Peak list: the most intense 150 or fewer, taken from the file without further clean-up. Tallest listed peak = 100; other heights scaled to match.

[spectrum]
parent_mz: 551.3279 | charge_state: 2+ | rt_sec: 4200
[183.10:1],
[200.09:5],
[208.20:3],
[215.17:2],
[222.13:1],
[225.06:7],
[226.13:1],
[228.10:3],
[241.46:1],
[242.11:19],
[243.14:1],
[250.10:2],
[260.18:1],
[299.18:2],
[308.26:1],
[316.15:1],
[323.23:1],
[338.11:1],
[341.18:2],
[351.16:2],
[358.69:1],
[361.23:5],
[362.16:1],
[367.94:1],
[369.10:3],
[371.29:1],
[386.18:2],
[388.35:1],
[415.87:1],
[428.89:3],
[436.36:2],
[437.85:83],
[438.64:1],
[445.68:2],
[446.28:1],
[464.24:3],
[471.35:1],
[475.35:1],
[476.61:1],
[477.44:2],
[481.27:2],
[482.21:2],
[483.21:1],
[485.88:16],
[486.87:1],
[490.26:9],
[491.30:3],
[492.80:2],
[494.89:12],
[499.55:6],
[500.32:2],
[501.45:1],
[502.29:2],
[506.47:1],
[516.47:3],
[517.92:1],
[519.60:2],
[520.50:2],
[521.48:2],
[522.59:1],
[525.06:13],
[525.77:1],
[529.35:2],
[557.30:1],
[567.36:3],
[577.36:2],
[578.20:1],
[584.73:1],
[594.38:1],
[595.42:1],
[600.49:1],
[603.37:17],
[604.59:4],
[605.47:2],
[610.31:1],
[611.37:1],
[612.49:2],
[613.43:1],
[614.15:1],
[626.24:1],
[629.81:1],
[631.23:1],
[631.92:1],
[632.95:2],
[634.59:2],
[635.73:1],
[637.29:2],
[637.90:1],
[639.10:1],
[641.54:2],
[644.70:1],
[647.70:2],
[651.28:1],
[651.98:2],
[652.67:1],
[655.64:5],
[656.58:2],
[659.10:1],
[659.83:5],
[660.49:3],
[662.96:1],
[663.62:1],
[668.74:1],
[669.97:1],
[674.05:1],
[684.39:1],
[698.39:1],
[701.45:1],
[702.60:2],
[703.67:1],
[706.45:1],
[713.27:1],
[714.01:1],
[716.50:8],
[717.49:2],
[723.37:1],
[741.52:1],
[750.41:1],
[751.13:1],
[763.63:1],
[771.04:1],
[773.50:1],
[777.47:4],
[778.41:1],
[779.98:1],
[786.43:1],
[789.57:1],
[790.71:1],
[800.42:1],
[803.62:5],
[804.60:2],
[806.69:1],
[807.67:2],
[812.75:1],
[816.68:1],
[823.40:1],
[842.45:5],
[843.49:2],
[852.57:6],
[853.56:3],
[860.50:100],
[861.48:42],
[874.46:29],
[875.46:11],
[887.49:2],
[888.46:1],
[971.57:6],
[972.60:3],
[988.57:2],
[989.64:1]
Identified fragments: 361.23 -> y3 +TLK, 490.26 -> y4 +E, 603.37 -> y5 +L, 716.50 -> y6 +I, 803.62 -> y7 +S, 860.50 -> y8 +G, 988.57 -> y9 +Q, 494.89 -> y9(2+), 242.11 -> b2 +LQ, 299.18 -> b3 +G, 612.49 -> b6 +SIL, 971.57 -> y9-NH3, 485.88 -> y9-H2O(2+), 225.06 -> b2-NH3, 369.10 -> b4-NH3, 482.21 -> b5-NH3, 362.16 -> y3 isotope, 483.21 -> b5-NH3 isotope, 491.30 -> y4 isotope, 613.43 -> b6 isotope, 717.49 -> y6 isotope, 804.60 -> y7 isotope, 861.48 -> y8 isotope, 972.60 -> y9-NH3 isotope, 989.64 -> y9 isotope
What it could be:
#1 LQGSILETLK 0.99
Mods: none
Mass error: -2.6 ppm
Explained intensity: 45%
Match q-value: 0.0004
From protein: Dihydrolipoyl dehydrogenase (CIB43_00026, A0A223M8T0)
Position in protein: 92-101
Measured neutral mass: 1100.641 Da
Order not fixed by the main ion series: T8-K10

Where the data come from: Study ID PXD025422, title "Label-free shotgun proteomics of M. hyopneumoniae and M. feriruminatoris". Species in the dataset: Mesomycoplasma hyopneumoniae 232 and Mycoplasma feriruminatoris. Digestion protease: trypsin. MS2 spectra: CID, acquired on LTQ Orbitrap Velos. The fragment scans are low resolution (about ±0.5 m/z).